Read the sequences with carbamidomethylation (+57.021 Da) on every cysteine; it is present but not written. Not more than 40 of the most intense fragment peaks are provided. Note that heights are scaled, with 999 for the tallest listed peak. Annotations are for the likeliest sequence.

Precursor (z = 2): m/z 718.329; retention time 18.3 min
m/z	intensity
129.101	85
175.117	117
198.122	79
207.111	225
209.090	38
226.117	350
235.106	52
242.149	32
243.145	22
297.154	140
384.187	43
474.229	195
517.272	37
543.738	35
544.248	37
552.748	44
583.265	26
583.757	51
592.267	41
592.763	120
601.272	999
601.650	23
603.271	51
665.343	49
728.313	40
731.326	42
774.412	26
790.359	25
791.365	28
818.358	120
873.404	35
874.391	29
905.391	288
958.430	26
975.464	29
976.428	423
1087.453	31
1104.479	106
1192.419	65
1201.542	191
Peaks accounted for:
m/z 175.117: y1 +R
m/z 474.229: y4 +PSD
m/z 603.271: y5 +E
m/z 731.326: y6 +Q
m/z 818.358: y7 +S
m/z 905.391: y8 +S
m/z 976.428: y9 +A
m/z 1104.479: y10 +Q
m/z 552.748: y10++
m/z 1201.542: y11 +P
m/z 601.272: y11++
m/z 235.106: b2 +SF
m/z 1087.453: y10-NH3
m/z 543.738: y10-H2O++
m/z 592.267: y11-H2O++
m/z 592.763: y11-NH3++
m/z 207.111: a2
m/z 198.122: internal PQ-CO
m/z 226.117: internal PQ
m/z 297.154: internal PQA
m/z 384.187: internal PQAS
Best candidate: SFPQASSQEPSDR (confident, 99%)
Theoretical neutral mass: 1434.6375 Da
Matched intensity: 84%
Backbone bonds with an ion: 9 of 12
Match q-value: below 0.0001
From protein: Proteasome component Ecm29 N-terminal domain-containing protein (ecps-1, Q18983)
Location: 660-672
Species: Caenorhabditis elegans
Neutral mass: 1434.643 Da
Residues whose order the peaks leave open: S1-F2, P10-D12

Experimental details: Taxonomy: Caenorhabditis elegans. Experimental condition: material: embryos; treatment: heat stress (26 °C); extract: GFP-Trap immunoprecipitation. Digestion of the proteins employed trypsin. Instrument: Orbitrap Exploris 480 (fragmentation by HCD).